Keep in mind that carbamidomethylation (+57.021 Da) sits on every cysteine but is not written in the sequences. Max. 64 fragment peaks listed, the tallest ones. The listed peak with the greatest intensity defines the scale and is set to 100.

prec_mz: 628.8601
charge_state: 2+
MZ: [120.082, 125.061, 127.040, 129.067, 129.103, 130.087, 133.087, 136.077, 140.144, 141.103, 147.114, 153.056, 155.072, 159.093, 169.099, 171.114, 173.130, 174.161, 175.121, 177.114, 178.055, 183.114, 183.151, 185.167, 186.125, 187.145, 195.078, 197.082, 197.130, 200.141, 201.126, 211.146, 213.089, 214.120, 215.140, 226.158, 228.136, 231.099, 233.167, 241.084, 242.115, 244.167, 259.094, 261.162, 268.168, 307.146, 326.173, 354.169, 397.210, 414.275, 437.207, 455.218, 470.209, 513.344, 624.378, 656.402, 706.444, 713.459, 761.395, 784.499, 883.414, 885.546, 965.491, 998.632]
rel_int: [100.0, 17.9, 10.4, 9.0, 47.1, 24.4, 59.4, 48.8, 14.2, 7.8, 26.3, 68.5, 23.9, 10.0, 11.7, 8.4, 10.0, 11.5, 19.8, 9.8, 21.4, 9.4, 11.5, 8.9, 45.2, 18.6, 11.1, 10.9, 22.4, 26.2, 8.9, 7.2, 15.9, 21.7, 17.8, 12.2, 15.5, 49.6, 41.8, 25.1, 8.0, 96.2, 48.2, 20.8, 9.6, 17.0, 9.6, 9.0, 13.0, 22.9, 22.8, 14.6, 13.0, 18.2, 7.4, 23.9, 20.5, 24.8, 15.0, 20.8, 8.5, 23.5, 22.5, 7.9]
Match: EELTASLVGLPK
Estimated confidence: 0.99
Modifications: none
Matched intensity: 33%
Cleavages seen: 8 of 11
Protein: A-kinase anchor protein 11 (AKAP11, Q9UKA4)
Position in protein: 1471-1482
Organism: Homo sapiens
Identified fragments: 147.11 [y1], 244.17 [y2], 414.28 [y4], 513.34 [y5], 713.46 [y7], 784.50 [y8], 885.55 [y9], 998.63 [y10], 259.09 [b2], 129.10 [y1-H2O], 130.09 [y1-NH3], 226.16 [y2-H2O], 241.08 [b2-H2O], 354.17 [b3-H2O], 455.22 [b4-H2O], 231.10 [a2], 268.17 [internal GLP]

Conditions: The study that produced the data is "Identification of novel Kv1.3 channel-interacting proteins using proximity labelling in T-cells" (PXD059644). Source species: Homo sapiens. Sample details: strain: Jurkat clone E6-1; material: cells; medium: RPMI-1640 with 10% FBS. Digestion protease: trypsin. The data come from Q Exactive. These are deconvoluted peaks, so an ion of higher charge, the precursor included, can appear at its 1+ m/z.